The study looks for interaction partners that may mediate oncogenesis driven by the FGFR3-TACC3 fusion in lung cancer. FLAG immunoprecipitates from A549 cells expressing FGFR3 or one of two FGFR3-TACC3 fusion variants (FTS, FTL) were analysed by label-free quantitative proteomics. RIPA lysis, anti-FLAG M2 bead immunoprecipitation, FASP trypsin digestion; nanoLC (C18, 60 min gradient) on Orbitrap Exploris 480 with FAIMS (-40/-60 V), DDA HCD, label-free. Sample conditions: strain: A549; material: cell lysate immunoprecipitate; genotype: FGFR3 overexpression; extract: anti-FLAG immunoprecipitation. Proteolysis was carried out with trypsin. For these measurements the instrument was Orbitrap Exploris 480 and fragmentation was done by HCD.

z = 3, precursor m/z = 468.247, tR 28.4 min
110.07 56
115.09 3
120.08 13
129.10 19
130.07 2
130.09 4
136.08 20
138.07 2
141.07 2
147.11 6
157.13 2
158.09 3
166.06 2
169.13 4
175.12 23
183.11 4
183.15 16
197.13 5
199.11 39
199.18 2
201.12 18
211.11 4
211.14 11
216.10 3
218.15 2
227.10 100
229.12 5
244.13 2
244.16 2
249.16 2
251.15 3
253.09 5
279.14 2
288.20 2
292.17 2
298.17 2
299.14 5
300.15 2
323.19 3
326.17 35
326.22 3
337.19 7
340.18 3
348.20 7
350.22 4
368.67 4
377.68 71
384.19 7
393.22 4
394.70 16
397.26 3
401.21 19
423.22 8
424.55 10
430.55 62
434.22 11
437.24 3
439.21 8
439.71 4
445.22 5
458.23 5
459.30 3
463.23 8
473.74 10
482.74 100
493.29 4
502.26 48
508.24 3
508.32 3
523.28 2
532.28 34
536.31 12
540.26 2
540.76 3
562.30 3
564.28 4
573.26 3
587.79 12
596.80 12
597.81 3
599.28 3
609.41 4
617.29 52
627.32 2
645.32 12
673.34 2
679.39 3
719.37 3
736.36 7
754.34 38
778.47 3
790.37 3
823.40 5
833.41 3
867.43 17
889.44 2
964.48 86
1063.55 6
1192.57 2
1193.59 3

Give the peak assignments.
110.07 = imm H, 158.09 = y1-NH3+, 169.13 = internal VP-CO, 175.12 = y1+, 183.15 = a2+, 197.13 = internal VP, 199.11 = internal TP, 201.12 = internal EV-CO, 211.11 = internal EV-H2O, 211.14 = b2+, 227.10 = internal PE, 229.12 = internal EV, 251.15 = internal LH, 253.09 = internal HD, 326.17 = internal PEV, 340.18 = b3+, 348.20 = internal PLH, 368.67 = y6-H2O++, 377.68 = y6++, 384.19 = y3-NH3+, 401.21 = y3+, 423.22 = internal PEVP, 430.55 = y11+++, 434.22 = y7++, 463.23 = internal PLHD, 473.74 = y8-H2O++, 482.74 = y8++, 502.26 = y4+, 532.28 = y9++, 536.31 = b5+, 564.28 = internal PLHDT, 587.79 = y10-H2O++, 596.80 = y10++, 617.29 = y5+, 645.32 = y11++, 754.34 = y6+, 867.43 = y7+, 964.48 = y8+, 1063.55 = y9+

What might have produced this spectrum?
IPEVPLHDTPER (confidence 0.99)